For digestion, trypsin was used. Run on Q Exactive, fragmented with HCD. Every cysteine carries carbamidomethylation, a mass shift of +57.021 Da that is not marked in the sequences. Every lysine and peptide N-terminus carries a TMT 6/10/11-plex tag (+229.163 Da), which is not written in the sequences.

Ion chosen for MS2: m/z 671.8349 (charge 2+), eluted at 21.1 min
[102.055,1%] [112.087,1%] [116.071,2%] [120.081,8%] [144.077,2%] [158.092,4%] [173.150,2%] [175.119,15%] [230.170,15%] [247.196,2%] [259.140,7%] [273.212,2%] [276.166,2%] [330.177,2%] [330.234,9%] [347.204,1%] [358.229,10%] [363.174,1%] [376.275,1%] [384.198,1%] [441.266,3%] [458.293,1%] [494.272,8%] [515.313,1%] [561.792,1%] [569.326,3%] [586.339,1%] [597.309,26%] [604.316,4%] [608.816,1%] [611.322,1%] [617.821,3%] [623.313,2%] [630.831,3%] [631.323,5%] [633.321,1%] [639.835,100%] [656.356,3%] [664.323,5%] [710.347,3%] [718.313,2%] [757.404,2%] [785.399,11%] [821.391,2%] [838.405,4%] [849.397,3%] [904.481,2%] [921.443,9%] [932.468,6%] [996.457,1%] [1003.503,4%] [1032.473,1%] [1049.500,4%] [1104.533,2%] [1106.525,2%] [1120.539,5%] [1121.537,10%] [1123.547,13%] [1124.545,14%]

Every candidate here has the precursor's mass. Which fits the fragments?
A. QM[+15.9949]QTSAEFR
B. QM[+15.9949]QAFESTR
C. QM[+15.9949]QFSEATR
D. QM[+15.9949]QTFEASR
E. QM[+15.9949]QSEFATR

Candidate E.

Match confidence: 99%
Matched peaks: 639.84 is precursor-CH4SO^2 | 230.17 is whole tag | 175.12 is y1 | 785.40 is b5-CH4SO | 358.23 is b1 | 921.44 is y8-CH4SO | 330.23 is a1 | 494.27 is y4 | 120.08 is imm. F | 259.14 is y2-NH3 | 932.47 is b6-CH4SO | 1003.50 is b7-CH4SO | 838.41 is y7 | 158.09 is y1-NH3 | 1049.50 is b7-H2O | 656.36 is b4-CH4SO | 849.40 is b5 | 569.33 is b3-CH4SO | 710.35 is y6 | 441.27 is b2-CH4SO | 623.31 is y5 | 330.18 is y3-NH3 | 276.17 is y2 | 102.06 is imm. E | 347.20 is y3 | 112.09 is imm. R-NH3 | 996.46 is b6 | 633.32 is b3